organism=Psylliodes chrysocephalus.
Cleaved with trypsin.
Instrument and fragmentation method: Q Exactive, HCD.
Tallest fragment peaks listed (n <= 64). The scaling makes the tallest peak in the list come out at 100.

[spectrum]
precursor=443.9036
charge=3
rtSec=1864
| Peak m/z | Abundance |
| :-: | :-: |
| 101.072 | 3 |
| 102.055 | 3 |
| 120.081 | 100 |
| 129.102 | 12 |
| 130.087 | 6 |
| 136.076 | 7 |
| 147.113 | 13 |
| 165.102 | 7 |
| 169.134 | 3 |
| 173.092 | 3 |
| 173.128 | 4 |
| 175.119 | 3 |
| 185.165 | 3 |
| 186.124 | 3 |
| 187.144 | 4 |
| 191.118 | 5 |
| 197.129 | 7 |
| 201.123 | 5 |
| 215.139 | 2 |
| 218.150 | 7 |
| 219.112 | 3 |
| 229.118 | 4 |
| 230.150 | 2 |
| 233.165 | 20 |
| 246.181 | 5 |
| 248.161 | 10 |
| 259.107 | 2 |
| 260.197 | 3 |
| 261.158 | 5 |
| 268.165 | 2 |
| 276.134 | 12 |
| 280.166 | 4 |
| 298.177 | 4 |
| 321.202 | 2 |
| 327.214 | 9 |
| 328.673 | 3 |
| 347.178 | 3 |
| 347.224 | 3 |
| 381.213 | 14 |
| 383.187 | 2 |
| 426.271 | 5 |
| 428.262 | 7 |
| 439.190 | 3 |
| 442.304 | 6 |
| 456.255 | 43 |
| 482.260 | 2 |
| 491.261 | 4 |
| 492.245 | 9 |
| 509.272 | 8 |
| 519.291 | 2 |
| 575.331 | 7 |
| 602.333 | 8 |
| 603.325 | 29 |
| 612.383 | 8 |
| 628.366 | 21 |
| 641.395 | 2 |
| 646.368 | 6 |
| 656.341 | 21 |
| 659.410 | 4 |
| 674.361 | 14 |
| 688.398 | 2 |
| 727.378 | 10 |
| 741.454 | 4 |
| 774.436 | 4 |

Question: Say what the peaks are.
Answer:
ion	m/z
y1 +K	147.113
y2 +A	218.150
y3 +Y	381.213
y4 +Q	509.272
y5 +F	656.341
y5^2	328.673
y6 +A	727.378
b3 +RVA	327.214
b4 +E	456.255
b5 +F	603.325
b6 +A	674.361
y1-H2O	129.102
y1-NH3	130.087
y2-NH3	201.123
y4-H2O	491.261
y4-NH3	492.245
b2-NH3^2	120.081
a4	428.262
a5	575.331
a6	646.368
int(FA-CO)	191.118
int(FA)	219.112
int(FQ)	276.134
imm(Q)	101.072
imm(E)	102.055
imm(Y)	136.076

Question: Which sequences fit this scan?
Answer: RVAEFAFQYAK 99%

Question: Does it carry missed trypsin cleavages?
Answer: Uncut after R1; total 1.